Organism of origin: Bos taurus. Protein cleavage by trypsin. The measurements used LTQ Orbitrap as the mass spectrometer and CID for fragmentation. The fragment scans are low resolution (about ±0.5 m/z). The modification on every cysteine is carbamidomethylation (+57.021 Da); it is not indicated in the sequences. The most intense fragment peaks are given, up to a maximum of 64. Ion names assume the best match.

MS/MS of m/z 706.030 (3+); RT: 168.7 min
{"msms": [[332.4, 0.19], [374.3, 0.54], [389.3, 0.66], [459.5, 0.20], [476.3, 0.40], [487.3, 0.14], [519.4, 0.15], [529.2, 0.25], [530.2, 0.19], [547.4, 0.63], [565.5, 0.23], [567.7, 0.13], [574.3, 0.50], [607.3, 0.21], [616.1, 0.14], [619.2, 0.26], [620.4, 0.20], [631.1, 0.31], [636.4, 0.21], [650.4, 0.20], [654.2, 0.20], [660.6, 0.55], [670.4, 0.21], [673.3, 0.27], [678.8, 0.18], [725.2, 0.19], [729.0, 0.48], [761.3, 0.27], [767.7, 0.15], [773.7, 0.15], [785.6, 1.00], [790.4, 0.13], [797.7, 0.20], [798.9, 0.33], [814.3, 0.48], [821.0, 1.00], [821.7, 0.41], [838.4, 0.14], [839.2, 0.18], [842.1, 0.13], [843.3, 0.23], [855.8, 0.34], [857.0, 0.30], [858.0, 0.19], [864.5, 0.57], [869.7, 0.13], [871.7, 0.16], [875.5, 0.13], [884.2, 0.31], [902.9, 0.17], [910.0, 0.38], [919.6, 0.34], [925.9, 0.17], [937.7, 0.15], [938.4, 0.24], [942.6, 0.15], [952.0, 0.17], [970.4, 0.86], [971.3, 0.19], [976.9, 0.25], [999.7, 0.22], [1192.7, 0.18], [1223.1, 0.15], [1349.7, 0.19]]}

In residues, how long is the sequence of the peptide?
19 residues long.

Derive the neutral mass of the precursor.
Computed: 2115.068 Da. Method: (m/z − 1.00728) × 3.

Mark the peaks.
332.4 y3 | 389.3 y4 | 476.3 y5 | 529.2 y6-H2O | 547.4 y6 | 574.3 y11²⁺ | 660.6 y7 | 729.0 b12²⁺ | 773.7 y8 | 785.6 b13²⁺ | 821.0 b14²⁺ | 855.8 b15-H2O²⁺ | 864.5 b15²⁺ | 884.2 b16-H2O²⁺ | 970.4 b8 | 971.3 b8 13C

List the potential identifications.
EALQNDWLPFELLASGGQK [99%]